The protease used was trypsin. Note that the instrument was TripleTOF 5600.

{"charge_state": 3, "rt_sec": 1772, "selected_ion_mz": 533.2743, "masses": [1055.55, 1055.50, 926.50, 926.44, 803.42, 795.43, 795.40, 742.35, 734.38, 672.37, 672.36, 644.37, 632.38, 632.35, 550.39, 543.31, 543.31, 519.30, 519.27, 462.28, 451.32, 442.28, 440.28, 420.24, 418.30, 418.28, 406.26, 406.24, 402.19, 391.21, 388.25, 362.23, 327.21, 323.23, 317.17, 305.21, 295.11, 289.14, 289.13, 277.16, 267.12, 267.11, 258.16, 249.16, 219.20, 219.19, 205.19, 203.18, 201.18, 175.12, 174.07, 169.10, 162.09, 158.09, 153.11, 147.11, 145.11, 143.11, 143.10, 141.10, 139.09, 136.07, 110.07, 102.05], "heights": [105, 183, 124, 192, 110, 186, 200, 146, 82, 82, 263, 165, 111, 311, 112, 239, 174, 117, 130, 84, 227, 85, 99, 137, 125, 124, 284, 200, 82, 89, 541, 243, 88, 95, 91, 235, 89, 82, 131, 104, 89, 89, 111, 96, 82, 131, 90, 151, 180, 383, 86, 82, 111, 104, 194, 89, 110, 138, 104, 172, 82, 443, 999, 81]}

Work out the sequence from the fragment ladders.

For the precursor at m/z 533.2743 in charge state 3+, the neutral mass is 1596.801 Da.

y ions in order from the C-terminus, measured from water plus a proton (19.018):
y1 175.12: +156.10 = R
y(n) 519.27: +344.15 = unidentified residues
y(n) 632.35: +113.08 = L/I
y(n) 795.43: +163.08 = Y
y(n) 1055.50: +260.07 = a gap that fits E + M (order open)
From the last y ion up to MH+: 542.31 = a gap that fits H + T, after taking off the terminal +304.21 (order open)

b ladder, read from the N-terminal end, beginning with a proton (1.007):
b1 406.26: +405.25 = T with the terminal +304.21
b2 543.31: +137.05 = H
b3 672.37: +129.06 = E

Given the precursor mass, the b ion at 672.37 and the y ion at 795.43 break bonds that are 131.02 apart: M

These steps get as far as [iTRAQ8plex]-THEMYL{344.15}R, leaving the gaps open. Any L could be I.

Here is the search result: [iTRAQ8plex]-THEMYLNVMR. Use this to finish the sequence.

Gap 344.15 -> NVM (344.152)
Whole peptide: calculated 1596.806 Da, measured 1596.801.

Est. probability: 0.99
Fragment matches: 175.12 = y1, 519.27 = y4, 632.35 = y5, 795.43 = y6, 926.44 = y7, 1055.50 = y8, 406.26 = b1, 543.31 = b2, 672.37 = b3, 158.09 = y1-NH3, 644.37 = a3, 102.05 = imm E, 110.07 = imm H, 136.07 = imm Y, 305.21 = intact tag